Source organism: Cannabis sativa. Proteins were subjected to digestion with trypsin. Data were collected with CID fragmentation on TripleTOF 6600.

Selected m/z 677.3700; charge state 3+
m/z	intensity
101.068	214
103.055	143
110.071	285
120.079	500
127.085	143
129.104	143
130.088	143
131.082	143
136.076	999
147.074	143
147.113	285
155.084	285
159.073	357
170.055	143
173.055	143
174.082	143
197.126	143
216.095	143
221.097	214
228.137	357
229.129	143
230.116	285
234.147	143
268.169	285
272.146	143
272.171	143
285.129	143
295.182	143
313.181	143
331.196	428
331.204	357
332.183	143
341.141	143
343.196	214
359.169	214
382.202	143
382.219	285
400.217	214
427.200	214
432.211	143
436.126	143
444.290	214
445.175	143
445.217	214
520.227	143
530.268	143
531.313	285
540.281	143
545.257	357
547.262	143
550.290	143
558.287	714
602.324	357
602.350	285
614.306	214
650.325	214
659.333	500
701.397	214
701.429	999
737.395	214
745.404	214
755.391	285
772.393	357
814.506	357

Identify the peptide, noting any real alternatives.
SAASQIPGINYNLVASLPSK - 0.99

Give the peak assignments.
y1-H2O (129.104), y1-NH3 (130.088), a2 (131.082), immonium Y (136.076), y1 (147.113), b3 (230.116), y2 (234.147), y3-H2O (313.181), y3 (331.196), int(ASQI) (400.217), b5-H2O (427.200), y4 (444.290), y5 (531.313), b6-H2O (540.281), b6 (558.287), y6 (602.350), y7 (701.429), y8 (814.506)

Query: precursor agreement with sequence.
+1.9 ppm, based on a calculated m/z of 677.3687.

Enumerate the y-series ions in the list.
y1, y2, y3, y4, y5, y6, y7 and y8.

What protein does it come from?
Multifunctional fusion protein (G4B88_025924, A0A7J6HFY0), residues 105 to 124 (shared; other genes: 1).

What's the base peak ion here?
The peak at m/z 136.076 belongs to immonium Y, i.e. the immonium ion of tyrosine.